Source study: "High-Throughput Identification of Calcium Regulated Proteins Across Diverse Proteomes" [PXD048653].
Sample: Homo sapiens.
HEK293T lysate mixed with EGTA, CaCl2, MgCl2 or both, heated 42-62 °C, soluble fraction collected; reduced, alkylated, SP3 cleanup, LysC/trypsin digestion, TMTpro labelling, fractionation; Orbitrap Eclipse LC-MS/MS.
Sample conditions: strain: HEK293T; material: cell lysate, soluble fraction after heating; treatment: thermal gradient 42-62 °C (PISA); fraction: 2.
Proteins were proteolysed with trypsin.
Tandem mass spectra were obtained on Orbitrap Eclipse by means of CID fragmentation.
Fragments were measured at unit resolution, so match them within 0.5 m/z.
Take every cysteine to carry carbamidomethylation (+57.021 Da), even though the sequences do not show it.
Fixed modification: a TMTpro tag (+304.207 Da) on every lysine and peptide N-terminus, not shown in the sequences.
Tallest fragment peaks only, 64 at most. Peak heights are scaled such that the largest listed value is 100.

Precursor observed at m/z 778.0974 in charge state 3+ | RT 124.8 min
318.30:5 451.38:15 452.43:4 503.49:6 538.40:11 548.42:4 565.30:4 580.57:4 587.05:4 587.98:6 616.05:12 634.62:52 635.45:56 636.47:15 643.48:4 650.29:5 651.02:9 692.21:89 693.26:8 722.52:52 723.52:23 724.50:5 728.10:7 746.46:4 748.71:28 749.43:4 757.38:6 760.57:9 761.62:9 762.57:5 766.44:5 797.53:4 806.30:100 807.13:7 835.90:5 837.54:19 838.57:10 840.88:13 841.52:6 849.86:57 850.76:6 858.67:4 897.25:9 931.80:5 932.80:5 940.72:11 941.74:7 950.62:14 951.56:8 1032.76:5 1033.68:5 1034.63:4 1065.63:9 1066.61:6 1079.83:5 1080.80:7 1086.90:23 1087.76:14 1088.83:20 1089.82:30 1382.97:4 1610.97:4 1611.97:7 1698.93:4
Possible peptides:
* RGIGGIFFDDLDSPSK (confidence 99%)
Cleavages seen: 9 of 15; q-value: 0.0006; From protein: Oxygen-dependent coproporphyrinogen-III oxidase, mitochondrial (CPOX, P36551); Residues: 332-347; Neutral mass: 2331.270 Da; Residues whose order the peaks leave open: R1-I6, F8-D9
Peak annotations:
ion	m/z
y1	451.38
y2	538.40
y3	635.45
y3^2	318.30
y4	722.52
y5	837.54
y6	950.62
y7	1065.63
b6	858.67
b7^2	503.49
b9^2	634.62
b10^2	692.21
b11^2	748.71
b12	1610.97
b12^2	806.30
b13^2	849.86
b13-18^2 or b13-17^2	840.88
y1 isotope	452.43
y3 isotope	636.47
y4 isotope	723.52
y5 isotope	838.57
y6 isotope	951.56
y7 isotope	1066.61